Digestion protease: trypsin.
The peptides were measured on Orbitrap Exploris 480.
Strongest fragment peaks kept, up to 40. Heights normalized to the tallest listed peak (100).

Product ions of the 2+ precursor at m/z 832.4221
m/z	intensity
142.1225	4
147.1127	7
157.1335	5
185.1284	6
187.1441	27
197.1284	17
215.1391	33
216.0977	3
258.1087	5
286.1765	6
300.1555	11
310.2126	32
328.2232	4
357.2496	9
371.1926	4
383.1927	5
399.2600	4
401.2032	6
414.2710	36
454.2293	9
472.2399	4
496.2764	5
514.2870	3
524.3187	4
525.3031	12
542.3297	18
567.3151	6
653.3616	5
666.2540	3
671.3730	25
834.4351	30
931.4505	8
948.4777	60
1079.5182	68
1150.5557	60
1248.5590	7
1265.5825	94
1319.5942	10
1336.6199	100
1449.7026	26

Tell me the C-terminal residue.
Lysine, written K.

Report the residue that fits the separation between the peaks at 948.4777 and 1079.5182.
The peaks are 131.0405 apart, matching methionine (M) with residue mass 131.0405.

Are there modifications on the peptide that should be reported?
No.

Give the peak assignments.
y1+ +K = 147.1127 | y3+ +PI = 357.2496 | y4+ +G = 414.2710 | y5+ +Q = 542.3297 | y6+ +E = 671.3730 | y7+ +Y = 834.4351 | y8+ +N = 948.4777 | y9+ +M = 1079.5182 | y10+ +A = 1150.5557 | y11+ +D = 1265.5825 | y12+ +A = 1336.6199 | y13+ +I = 1449.7026 | b2+ +LT = 215.1391 | b3+ +I = 328.2232 | b4+ +A = 399.2600 | b5+ +D = 514.2870 | y5-NH3+ = 525.3031 | y6-H2O+ = 653.3616 | y8-NH3+ = 931.4505 | y11-NH3+ = 1248.5590 | y12-NH3+ = 1319.5942 | b2-H2O+ = 197.1284 | b3-H2O+ = 310.2126 | b5-H2O+ = 496.2764 | b6-H2O+ = 567.3151 | a2+ = 187.1441 | IA-CO internal = 157.1335 | IA internal = 185.1284 | EQ internal = 258.1087 | TIA internal = 286.1765 | IAD internal = 300.1555 | IADA internal = 371.1926 | TIAD internal = 401.2032

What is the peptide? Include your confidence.
#1 LTIADAMNYEQGPIK | near certain

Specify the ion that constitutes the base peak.
mz=1336.6199; ion=y12+; description=the last 12 residues (ADAMNYEQGPIK), charge 1+

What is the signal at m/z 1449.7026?
The ion at m/z 1449.7026 is y13+, corresponding to the last 13 residues (IADAMNYEQGPIK), charge 1+.

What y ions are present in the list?
y1, y3, y4, y5, y6, y7, y8, y9, y10, y11, y12 and y13.

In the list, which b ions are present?
b2, b3, b4 and b5.